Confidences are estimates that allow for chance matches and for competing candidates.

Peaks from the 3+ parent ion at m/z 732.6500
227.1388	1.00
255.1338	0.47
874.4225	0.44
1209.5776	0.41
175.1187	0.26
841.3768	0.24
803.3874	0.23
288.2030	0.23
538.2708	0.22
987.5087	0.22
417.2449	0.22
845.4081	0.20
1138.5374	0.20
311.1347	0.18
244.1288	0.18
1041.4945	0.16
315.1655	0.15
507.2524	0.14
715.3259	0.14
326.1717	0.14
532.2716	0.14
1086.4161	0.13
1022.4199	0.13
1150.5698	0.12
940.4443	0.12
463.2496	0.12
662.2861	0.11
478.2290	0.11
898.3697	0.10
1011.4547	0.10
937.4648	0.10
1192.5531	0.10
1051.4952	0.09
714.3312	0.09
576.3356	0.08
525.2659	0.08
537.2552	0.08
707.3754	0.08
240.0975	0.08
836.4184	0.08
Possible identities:
- MTVDEHGQLVSC(cam)SM(ox)DDTVR 60%
- another sequence or form 40%
Observed mass: 2194.928 Da
Identified fragments: y1+ = 175.1187, b8+ = 898.3697, b9+ = 1011.4547, y9-CH4SO+ = 1022.4199, y9+ = 1086.4161
Apparently also in the isolation window: SGVAYIAAPSGSAADK (2+), giving b3+ = 244.1288, b4+ = 315.1655, b5+ = 478.2290, y9+ = 803.3874, y10+ = 874.4225, y11+ = 987.5087, y12+ = 1150.5698

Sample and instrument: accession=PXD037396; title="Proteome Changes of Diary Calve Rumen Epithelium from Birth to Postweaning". Sampled organism(s): Bos taurus. The sample: strain: Holstein; material: rumen epithelium. The digesting enzyme was trypsin. Instrument used: Q Exactive HF. Fragmentation used: HCD.